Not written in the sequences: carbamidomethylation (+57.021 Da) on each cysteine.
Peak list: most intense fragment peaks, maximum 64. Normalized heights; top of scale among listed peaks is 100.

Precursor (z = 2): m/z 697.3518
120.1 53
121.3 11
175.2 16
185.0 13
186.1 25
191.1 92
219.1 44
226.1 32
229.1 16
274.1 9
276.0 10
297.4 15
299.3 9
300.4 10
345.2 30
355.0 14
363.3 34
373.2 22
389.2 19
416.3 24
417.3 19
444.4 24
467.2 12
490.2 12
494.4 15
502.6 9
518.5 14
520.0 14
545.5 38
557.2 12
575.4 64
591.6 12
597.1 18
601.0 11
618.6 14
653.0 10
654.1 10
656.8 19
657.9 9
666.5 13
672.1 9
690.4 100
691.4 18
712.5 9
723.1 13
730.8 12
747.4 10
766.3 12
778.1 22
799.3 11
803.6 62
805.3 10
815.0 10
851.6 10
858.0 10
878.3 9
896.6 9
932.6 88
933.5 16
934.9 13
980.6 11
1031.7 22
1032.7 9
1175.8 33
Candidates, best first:
* AFGSVEIDGETIR (prob. 99%)
Modifications: none | Bond coverage: 9 of 12 | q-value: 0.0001 | Protein: UDP-N-acetylenolpyruvoylglucosamine reductase (murB, A9VWV7) | Location: 91-103 | Residues whose order the peaks leave open: A1-F2, G3-S4, T11-I12
What each peak is: y6 at 690.4; a2 at 191.1; y8 at 932.6; y5 at 575.4; y7 at 803.6; imm(F) at 120.1; b2 at 219.1; b4 at 363.3; y11 at 1175.8; b4-H2O at 345.2; y9 at 1031.7; y3 at 389.2; y6 isotope at 691.4; y1 at 175.2; y8 isotope at 933.5; y4 at 518.5; y9 isotope at 1032.7

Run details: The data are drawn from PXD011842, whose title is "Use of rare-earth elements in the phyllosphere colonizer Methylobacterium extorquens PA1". Sample species: Methylorubrum extorquens PA1. Recorded for this sample: strain: PA1; material: bacterial cells. The peptides result from digestion with trypsin. For these measurements the instrument was Orbitrap Fusion and fragmentation was done by HCD. Fragment m/z values are accurate only to about 0.5.